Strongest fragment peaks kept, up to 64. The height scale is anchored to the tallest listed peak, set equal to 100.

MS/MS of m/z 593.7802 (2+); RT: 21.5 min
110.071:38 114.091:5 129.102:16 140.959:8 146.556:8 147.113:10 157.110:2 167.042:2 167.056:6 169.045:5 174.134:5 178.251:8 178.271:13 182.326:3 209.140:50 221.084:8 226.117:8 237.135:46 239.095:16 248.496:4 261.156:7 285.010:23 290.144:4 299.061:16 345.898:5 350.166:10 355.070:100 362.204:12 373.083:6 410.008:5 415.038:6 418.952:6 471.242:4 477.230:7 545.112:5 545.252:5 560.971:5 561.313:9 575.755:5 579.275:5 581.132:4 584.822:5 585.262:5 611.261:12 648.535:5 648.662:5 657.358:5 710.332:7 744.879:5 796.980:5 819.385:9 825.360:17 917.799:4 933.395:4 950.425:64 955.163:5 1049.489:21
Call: HVMNEVDTNK
Probability correct: 99%
Could also be: none close
Calculated mass: 1185.5448 Da; Precursor error: +0.9 ppm; Share of listed intensity explained: 48%; Bond coverage: 8 of 9; Taxon: Homo sapiens; Observed mass: 1185.546 Da; Stretches of unproven order: N4-E5
Ions assigned: 110.071 Imm-H; 129.102 y1-H2O; 147.113 y1; 209.140 a2; 237.135 b2; 261.156 y2; 350.166 b3-H2O; 362.204 y3; 477.230 y4; 585.262 p-NH3²⁺; 611.261 b5; 710.332 b6; 819.385 y7; 825.360 b7; 933.395 y8-NH3; 950.425 y8; 1049.489 y9

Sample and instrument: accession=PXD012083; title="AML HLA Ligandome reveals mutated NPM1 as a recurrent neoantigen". Organism: Homo sapiens. Recorded for this sample: clinical group: acute myeloid leukemia; extract: HLA-bound peptides (immunoprecipitation). Keep in mind that nobody digested this sample with a protease before measuring it. Note that fragmentation was by HCD.